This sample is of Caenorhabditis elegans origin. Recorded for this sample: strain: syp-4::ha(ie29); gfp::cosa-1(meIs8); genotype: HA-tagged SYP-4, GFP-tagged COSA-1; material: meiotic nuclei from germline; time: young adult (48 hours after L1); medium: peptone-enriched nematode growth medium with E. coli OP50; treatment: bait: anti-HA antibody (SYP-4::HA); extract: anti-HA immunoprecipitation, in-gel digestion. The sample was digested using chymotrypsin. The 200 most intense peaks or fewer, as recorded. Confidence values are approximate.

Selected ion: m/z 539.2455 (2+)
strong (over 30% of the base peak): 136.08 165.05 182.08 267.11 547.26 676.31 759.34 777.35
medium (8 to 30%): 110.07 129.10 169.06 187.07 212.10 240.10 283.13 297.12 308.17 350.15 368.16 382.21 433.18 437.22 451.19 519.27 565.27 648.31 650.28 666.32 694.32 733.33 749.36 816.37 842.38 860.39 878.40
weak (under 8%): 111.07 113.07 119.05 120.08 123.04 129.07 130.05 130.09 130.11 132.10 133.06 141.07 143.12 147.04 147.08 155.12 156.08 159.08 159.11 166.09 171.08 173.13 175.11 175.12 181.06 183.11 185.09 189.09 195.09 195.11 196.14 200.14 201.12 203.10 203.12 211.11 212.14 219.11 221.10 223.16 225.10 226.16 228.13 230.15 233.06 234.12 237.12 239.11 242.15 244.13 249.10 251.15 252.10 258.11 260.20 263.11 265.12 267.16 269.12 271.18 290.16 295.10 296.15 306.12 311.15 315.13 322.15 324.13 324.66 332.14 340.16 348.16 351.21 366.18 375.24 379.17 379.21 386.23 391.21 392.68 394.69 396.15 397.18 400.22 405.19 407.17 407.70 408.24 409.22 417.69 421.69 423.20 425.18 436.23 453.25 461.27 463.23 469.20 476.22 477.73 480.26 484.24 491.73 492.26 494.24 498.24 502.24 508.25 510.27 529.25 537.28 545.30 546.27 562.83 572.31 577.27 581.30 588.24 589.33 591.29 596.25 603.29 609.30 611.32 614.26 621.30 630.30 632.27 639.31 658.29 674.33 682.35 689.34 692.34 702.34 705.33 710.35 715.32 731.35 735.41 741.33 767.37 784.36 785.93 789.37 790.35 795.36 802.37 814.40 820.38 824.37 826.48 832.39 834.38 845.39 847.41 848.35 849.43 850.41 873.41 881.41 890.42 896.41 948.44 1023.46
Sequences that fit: {"EGAGIHETTY": "99%"}
PTMs: none; Chemical formula: C46H68N12O18; Theoretical neutral mass: 1076.4775 Da; Error: -0.9 ppm; Intensity explained: 51%; Bond coverage: 9 of 9; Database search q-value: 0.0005; Protein's organism: Caenorhabditis elegans; Observed mass: 1076.476 Da
Peaks accounted for:
110.07 → imm H
111.07 → imm H M+1
129.07 → internal-GA
136.08 → imm Y
159.08 → a2
169.06 → b2-H2O
175.11 → internal-TT-CO
182.08 → y1
185.09 → internal-TT-H2O
187.07 → b2
203.10 → internal-TT
223.16 → internal-IH-CO
239.11 → internal-HE-CO
240.10 → b3-H2O
242.15 → internal-AGI
249.10 → internal-HE-H2O
251.15 → internal-IH
258.11 → b3
265.12 → y2-H2O
267.11 → internal-HE
283.13 → y2
297.12 → b4-H2O
308.17 → internal-GIH
315.13 → b4
350.15 → internal-HET-H2O
368.16 → internal-HET
379.21 → internal-AGIH
437.22 → internal-GIHE
469.20 → internal-HETT
537.28 → a6
547.26 → b6-H2O
565.27 → b6
632.27 → y5-H2O
650.28 → y5
666.32 → a7
676.31 → b7-H2O
694.32 → b7
767.37 → a8
777.35 → b8-H2O
795.36 → b8
802.37 → y7-H2O
820.38 → y7
873.41 → y8-H2O
878.40 → b9-H2O
896.41 → b9
948.44 → y9